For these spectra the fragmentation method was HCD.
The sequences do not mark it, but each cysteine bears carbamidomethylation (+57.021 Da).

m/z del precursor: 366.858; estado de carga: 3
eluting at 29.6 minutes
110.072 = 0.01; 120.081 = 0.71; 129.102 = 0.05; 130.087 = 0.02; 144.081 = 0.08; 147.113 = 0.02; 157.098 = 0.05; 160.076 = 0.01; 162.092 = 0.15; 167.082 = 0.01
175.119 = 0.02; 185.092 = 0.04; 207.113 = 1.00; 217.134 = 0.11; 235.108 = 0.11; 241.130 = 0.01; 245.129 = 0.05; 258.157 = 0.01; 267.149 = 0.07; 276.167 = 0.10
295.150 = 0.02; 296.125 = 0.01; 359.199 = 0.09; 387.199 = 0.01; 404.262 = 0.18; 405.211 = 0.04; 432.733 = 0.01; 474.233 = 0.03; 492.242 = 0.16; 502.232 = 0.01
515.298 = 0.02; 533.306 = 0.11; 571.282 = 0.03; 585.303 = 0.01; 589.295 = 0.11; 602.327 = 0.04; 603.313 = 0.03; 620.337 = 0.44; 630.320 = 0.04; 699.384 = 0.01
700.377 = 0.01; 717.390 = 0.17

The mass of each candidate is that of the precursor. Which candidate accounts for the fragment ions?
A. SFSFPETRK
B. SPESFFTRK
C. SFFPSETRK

C, which is SFFPSETRK. Matched b and y ions stand at 5 for A, 4 for B and 8 for C.

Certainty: 0.99
Annotated peaks: 120.081 (F immonium), 129.102 (y1-H2O), 130.087 (y1-NH3), 147.113 (y1), 157.098 (internal PS-CO), 167.082 (internal PS-H2O), 185.092 (internal PS), 207.113 (a2), 217.134 (internal FP-CO), 235.108 (b2), 245.129 (internal FP), 258.157 (internal TR), 359.199 (y6^2+), 387.199 (internal ETR), 404.262 (y3), 432.733 (y7^2+), 474.233 (internal SETR), 515.298 (y4-H2O), 533.306 (y4), 571.282 (internal PSETR), 602.327 (y5-H2O), 603.313 (y5-NH3), 620.337 (y5), 699.384 (y6-H2O), 717.390 (y6)